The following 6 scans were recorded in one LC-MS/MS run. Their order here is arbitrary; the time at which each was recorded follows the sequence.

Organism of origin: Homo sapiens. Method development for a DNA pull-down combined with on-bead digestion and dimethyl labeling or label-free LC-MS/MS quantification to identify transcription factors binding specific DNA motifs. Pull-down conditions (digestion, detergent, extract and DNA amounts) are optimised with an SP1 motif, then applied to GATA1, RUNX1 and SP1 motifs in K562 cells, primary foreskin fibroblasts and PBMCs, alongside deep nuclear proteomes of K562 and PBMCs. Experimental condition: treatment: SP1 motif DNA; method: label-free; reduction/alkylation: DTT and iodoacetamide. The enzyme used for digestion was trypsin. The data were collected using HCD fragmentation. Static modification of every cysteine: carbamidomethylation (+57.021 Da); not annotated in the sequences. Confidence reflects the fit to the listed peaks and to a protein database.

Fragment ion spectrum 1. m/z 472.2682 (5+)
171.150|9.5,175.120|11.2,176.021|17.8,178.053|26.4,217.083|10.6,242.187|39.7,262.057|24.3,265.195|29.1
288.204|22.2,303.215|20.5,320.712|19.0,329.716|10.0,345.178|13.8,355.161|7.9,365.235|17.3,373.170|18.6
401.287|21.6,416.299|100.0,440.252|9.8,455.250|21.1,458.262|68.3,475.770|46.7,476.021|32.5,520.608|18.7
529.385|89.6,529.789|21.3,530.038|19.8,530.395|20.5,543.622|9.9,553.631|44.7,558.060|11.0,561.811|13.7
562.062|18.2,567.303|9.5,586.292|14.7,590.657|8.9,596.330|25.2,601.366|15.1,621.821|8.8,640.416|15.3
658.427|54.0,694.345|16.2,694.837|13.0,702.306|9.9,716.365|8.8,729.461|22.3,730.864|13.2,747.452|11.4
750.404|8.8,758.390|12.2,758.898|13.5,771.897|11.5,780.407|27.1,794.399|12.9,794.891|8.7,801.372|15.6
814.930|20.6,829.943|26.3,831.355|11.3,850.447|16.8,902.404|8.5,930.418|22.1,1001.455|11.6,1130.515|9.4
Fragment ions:
* 303.215 = y2
* 416.299 = y3
* 529.385 = y4
* 265.195 = y4(2+)
* 658.427 = y5
* 329.716 = y5(2+)
* 729.461 = y6
* 365.235 = y6(2+)
* 780.407 = y13(2+)
* 520.608 = y13(3+)
* 829.943 = y14(2+)
* 553.631 = y14(3+)
* 596.330 = y15(3+)
* 242.187 = b2
* 458.262 = b4
* 750.404 = b13(2+)
* 814.930 = b14(2+)
* 543.622 = b14(3+)
* 850.447 = b15(2+)
* 567.303 = b15(3+)
* 640.416 = y5-H2O
* 320.712 = y5-H2O(2+)
* 771.897 = y13-NH3(2+)
* 440.252 = b4-H2O
* 217.083 = int(TD)
* 345.178 = int(KTD)
Proposed sequence: LKTDIKVVDRDSEEAEIIRK (99%)
RT (min): 49.4

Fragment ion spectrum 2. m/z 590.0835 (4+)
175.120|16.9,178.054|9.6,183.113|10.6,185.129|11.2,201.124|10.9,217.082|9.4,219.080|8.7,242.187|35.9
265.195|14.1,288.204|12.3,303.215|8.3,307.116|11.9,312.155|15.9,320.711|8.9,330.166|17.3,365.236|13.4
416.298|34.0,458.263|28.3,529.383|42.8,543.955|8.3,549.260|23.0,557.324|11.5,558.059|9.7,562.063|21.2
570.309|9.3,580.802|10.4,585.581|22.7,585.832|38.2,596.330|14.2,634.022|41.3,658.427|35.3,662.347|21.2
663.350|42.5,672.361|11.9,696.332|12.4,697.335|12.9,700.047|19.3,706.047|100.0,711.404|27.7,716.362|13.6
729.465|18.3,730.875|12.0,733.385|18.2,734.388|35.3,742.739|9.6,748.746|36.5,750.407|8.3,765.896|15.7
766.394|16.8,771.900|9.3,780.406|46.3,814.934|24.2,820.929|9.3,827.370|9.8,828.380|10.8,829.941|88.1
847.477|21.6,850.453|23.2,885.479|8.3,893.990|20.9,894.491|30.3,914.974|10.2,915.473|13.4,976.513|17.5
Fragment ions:
* 303.215 = y2
* 416.298 = y3
* 529.383 = y4
* 265.195 = y4(2+)
* 658.427 = y5
* 729.465 = y6
* 365.236 = y6(2+)
* 730.875 = y12(2+)
* 780.406 = y13(2+)
* 829.941 = y14(2+)
* 893.990 = y15(2+)
* 596.330 = y15(3+)
* 634.022 = y16(3+)
* 672.361 = y17(3+)
* 706.047 = y18(3+)
* 748.746 = y19(3+)
* 242.187 = b2
* 458.263 = b4
* 750.407 = b13(2+)
* 814.934 = b14(2+)
* 850.453 = b15(2+)
* 914.974 = b16(2+)
* 320.711 = y5-H2O(2+)
* 771.900 = y13-NH3(2+)
* 820.929 = y14-H2O(2+)
* 885.479 = y15-NH3(2+)
* 585.581 = precursor-H2O(4+)
* 585.832 = precursor-NH3(4+)
* 217.082 = int(TD)
* 312.155 = int(TDI-H2O)
* 330.166 = int(TDI)
* 894.491 = y15(2+) M+1
* 915.473 = b16(2+) M+1
Proposed sequence: LKTDIKVVDRDSEEAEIIRK (99%)
RT (min): 49.4

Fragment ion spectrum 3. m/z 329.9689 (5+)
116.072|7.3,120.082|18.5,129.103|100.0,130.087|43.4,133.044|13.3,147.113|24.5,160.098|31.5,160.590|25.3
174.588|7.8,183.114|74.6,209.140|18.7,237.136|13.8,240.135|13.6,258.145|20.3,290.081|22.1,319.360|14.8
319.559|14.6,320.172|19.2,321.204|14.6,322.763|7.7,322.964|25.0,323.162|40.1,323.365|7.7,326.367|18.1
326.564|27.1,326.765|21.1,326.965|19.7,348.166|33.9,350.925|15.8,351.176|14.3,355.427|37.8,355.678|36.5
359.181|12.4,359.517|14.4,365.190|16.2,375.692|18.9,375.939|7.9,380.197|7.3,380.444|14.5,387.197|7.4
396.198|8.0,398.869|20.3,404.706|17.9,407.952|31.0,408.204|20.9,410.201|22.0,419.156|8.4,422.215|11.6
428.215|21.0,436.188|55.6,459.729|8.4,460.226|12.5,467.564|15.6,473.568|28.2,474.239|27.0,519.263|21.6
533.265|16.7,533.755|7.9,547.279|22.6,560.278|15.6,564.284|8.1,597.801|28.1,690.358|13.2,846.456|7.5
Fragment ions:
* 147.113 = y1
* 436.188 = y3
* 564.284 = y4
* 404.706 = y6(2+)
* 547.279 = y8(2+)
* 597.801 = y9(2+)
* 398.869 = y9(3+)
* 473.568 = y11(3+)
* 129.103 = y1-H2O
* 130.087 = y1-NH3
* 258.145 = y2-H2O
* 419.156 = y3-NH3
* 474.239 = y7-NH3(2+)
* 348.166 = b3-NH3
* 174.588 = b3-NH3(2+)
* 459.729 = b8-NH3(2+)
* 533.265 = b9-NH3(2+)
* 326.367 = precursor-H2O(5+)
* 326.564 = precursor-NH3(5+)
* 120.082 = imm F
* 133.044 = imm C(cam)
* 326.765 = precursor-NH3(5+) M+1
* 326.965 = precursor-NH3(5+) M+2
Proposed sequence: QVHSTERPFKCEK (99%)
RT (min): 11.6

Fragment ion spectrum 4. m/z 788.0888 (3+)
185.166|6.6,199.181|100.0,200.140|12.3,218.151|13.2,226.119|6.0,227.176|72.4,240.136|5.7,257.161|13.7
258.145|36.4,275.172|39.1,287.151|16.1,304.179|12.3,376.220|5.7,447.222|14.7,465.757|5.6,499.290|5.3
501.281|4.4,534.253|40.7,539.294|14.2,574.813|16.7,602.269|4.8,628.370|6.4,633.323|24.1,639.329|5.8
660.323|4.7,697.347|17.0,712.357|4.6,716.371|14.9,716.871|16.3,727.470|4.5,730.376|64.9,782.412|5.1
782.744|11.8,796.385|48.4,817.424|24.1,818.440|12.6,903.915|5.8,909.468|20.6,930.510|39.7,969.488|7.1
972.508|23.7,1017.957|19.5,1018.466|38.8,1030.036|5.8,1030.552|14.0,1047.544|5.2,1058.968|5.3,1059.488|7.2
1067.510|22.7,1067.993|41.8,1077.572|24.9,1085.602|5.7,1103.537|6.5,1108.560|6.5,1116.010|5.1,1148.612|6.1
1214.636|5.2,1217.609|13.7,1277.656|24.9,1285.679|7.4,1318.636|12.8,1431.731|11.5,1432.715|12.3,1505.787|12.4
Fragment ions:
* 218.151 = y2
* 376.220 = y4
* 633.323 = y6
* 730.376 = y7
* 972.508 = y9
* 1085.602 = y10
* 1214.636 = y11
* 1285.679 = y12
* 716.871 = y13(2+)
* 1030.036 = y19(2+)
* 304.179 = b2
* 817.424 = b7
* 930.510 = b8
* 465.757 = b8(2+)
* 1077.572 = b9
* 539.294 = b9(2+)
* 1148.612 = b10
* 574.813 = b10(2+)
* 1277.656 = b11
* 639.329 = b11(2+)
* 1108.560 = b20(2+)
* 200.140 = y2-H2O
* 712.357 = y7-H2O
* 287.151 = b2-NH3
* 782.412 = precursor-NH3(3+)
* 782.744 = precursor-NH3(3+) M+1
Proposed sequence: FRPLSSELFAELNKPQESAAK (99%)
RT (min): 85.8

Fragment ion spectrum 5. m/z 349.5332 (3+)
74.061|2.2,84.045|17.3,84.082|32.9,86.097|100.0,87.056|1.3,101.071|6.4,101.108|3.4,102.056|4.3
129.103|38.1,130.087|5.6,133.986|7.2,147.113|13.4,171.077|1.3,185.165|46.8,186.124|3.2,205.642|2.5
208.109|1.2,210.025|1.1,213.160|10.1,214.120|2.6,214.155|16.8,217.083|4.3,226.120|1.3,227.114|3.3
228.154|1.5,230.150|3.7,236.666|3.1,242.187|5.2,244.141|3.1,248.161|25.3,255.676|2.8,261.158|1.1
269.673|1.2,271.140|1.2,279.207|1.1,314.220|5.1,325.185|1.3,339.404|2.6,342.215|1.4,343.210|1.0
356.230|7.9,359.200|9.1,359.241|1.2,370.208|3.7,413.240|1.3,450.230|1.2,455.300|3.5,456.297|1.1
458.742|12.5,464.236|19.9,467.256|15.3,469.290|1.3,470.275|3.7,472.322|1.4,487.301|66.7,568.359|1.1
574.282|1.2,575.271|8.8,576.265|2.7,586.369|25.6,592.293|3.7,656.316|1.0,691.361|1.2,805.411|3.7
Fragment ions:
* 147.113 = y1
* 74.061 = y1(2+)
* 248.161 = y2
* 464.236 = y4
* 592.293 = y5
* 691.361 = y6
* 805.411 = y7
* 467.256 = y8(2+)
* 242.187 = b2
* 356.230 = b3
* 455.300 = b4
* 228.154 = b4(2+)
* 129.103 = y1-H2O
* 130.087 = y1-NH3
* 230.150 = y2-H2O
* 574.282 = y5-H2O
* 575.271 = y5-NH3
* 458.742 = y8-NH3(2+)
* 342.215 = int(KNV)
* 470.275 = int(KNVQ)
* 84.045 = imm E-H2O
* 84.082 = imm K-NH3
* 86.097 = imm L/I
* 87.056 = imm N
* 101.071 = imm Q
* 101.108 = imm K
* 102.056 = imm E
Proposed sequence: LKNVQSETK (99%)
RT (min): 8.7

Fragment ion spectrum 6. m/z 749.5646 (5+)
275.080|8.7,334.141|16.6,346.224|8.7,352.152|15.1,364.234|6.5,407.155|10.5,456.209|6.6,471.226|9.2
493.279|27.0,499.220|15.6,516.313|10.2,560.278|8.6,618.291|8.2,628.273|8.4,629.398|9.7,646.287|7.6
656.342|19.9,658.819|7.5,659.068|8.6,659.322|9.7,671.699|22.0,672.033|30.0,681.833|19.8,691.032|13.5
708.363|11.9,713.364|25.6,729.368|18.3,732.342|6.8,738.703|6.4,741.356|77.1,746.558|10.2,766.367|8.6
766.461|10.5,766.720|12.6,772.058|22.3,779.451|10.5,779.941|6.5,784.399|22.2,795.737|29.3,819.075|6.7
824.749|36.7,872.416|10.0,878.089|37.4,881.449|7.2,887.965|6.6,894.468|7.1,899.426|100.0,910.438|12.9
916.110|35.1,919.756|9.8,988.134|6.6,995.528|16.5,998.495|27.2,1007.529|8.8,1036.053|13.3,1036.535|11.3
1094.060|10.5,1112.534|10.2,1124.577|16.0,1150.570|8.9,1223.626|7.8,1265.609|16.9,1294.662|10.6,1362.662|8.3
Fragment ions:
* 516.313 = y4
* 629.398 = y5
* 766.461 = y6
* 995.528 = y8
* 1124.577 = y9
* 1223.626 = y10
* 1294.662 = y11
* 1007.529 = y17(2+)
* 1036.053 = y18(2+)
* 691.032 = y18(3+)
* 729.368 = y19(3+)
* 772.058 = y20(3+)
* 795.737 = y21(3+)
* 824.749 = y22(3+)
* 878.089 = y23(3+)
* 916.110 = y24(3+)
* 364.234 = b3
* 493.279 = b4
* 656.342 = b5
* 713.364 = b6
* 784.399 = b7
* 899.426 = b8
* 998.495 = b9
* 1112.534 = b10
* 346.224 = b3-H2O
* 628.273 = b11-NH3(2+)
* 275.080 = int(NC)
* 407.155 = int(YGAD)
Proposed sequence: HLLEYGADVNCSAQDGTRPLHDAVENDHLEIVR (99%)
RT (min): 75.7